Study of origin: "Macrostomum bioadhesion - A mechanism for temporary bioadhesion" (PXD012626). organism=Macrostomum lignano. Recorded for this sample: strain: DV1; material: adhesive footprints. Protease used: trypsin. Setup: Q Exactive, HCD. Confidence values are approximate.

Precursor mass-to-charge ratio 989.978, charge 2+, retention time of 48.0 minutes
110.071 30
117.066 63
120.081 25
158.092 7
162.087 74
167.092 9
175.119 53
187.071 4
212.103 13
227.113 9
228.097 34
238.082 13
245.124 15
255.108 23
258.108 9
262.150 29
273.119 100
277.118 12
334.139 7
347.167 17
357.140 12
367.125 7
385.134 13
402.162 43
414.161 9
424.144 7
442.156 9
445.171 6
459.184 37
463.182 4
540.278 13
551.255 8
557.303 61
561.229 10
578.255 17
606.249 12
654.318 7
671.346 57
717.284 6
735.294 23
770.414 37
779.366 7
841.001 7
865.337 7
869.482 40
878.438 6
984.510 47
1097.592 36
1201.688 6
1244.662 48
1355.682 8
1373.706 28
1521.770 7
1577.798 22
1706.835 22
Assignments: a1 = 117.07 | imm F = 120.08 | y1-NH3 = 158.09 | y1 = 175.12 | internal EG = 187.07 | internal NP = 212.10 | a2 = 245.12 | b2-H2O = 255.11 | internal QE = 258.11 | b2 = 273.12 | internal FE = 277.12 | internal EGF = 334.14 | y3 = 347.17 | b3-NH3 = 385.13 | b3 = 402.16 | b4-NH3 = 442.16 | b4 = 459.18 | internal EGFE = 463.18 | y5-NH3 = 540.28 | y5 = 557.30 | a5 = 578.26 | b5 = 606.25 | y6-NH3 = 654.32 | y6 = 671.35 | b6-H2O = 717.28 | b6 = 735.29 | y7 = 770.41 | b7-NH3 = 865.34 | y8 = 869.48 | y9 = 984.51 | y10 = 1097.59 | y11 = 1244.66 | y12-H2O = 1355.68 | y12 = 1373.71 | y14 = 1577.80 | y15 = 1706.84
Top candidate: [Carbamidomethyl]-SQEGFEFLDVVNPLGDR
Confidence: medium